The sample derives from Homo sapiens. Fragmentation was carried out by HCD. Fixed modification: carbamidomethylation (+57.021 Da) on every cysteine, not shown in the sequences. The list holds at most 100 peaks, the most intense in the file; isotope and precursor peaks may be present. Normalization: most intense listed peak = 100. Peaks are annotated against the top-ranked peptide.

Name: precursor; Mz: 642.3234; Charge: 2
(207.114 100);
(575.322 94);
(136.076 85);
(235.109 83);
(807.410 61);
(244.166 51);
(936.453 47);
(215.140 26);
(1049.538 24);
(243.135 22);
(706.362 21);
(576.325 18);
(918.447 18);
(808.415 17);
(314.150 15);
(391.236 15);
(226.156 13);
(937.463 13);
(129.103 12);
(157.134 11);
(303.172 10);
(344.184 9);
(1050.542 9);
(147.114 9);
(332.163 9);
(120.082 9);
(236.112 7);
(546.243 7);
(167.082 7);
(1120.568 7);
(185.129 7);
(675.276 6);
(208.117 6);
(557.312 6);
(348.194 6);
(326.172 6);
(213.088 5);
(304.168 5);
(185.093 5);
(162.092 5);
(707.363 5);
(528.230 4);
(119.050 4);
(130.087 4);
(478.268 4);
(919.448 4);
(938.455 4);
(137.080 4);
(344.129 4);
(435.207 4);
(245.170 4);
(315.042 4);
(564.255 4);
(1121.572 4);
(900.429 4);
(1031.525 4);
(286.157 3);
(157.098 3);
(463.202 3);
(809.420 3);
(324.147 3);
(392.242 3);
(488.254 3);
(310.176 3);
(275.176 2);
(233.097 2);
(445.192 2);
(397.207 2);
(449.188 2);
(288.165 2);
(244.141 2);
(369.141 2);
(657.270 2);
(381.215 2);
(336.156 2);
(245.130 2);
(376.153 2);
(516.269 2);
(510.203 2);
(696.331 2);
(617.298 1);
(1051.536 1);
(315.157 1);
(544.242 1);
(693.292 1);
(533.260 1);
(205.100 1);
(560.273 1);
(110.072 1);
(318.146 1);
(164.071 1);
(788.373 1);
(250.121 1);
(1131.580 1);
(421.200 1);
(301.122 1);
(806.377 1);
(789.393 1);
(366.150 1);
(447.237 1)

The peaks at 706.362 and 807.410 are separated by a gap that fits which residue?
Peak-to-peak difference 101.048; matches threonine (T), residue mass 101.048.

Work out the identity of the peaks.
147.11 = y1; 244.17 = y2; 391.24 = y3; 478.27 = y4; 575.32 = y5; 288.17 = y5^2+; 706.36 = y6; 807.41 = y7; 936.45 = y8; 1049.54 = y9; 1120.57 = y10; 235.11 = b2; 348.19 = b3; 806.38 = b7; 129.10 = y1-H2O; 130.09 = y1-NH3; 226.16 = y2-H2O; 557.31 = y5-H2O; 789.39 = y7-H2O; 918.45 = y8-H2O; 1031.53 = y9-H2O; 516.27 = y9-H2O^2+; 560.27 = b5-H2O; 788.37 = b7-H2O; 207.11 = a2; 157.10 = internal-PS-CO; 157.13 = internal-AI-CO; 167.08 = internal-PS-H2O; 185.09 = internal-PS; 185.13 = internal-AI; 205.10 = internal-TM-CO; 215.14 = internal-IE-CO; 233.10 = internal-TM; 243.14 = internal-IE; 245.13 = internal-FP; 314.15 = internal-PSF-H2O; 326.17 = internal-IET-H2O; 332.16 = internal-PSF; 344.18 = internal-IET; 463.20 = internal-MPSF; 120.08 = Imm-F; 136.08 = Imm-Y; 137.08 = Imm-Y isotope; 208.12 = a2 isotope; 236.11 = b2 isotope; 245.17 = y2 isotope; 315.16 = internal-PSF-H2O isotope; 392.24 = y3 isotope; 576.33 = y5 isotope; 707.36 = y6 isotope; 808.42 = y7 isotope; 809.42 = y7 2nd isotope; 919.45 = y8-H2O isotope; 937.46 = y8 isotope; 1050.54 = y9 isotope; 1051.54 = y9 2nd isotope; 1121.57 = y10 isotope

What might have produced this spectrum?
1. YAIETMPSFPK [0.99]

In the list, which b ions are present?
b2, b3 and b7.

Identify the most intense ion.
Peak m/z 207.114 -> a2: the first 2 residues (YA), charge 1+, minus CO.

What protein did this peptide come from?
Rho guanine nucleotide exchange factor 35 (ARHGEF35, A5YM69), residues 70 to 80 (shared; other genes: 1).

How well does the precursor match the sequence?
The calculated m/z is 642.3207, so the error is +4.3 ppm.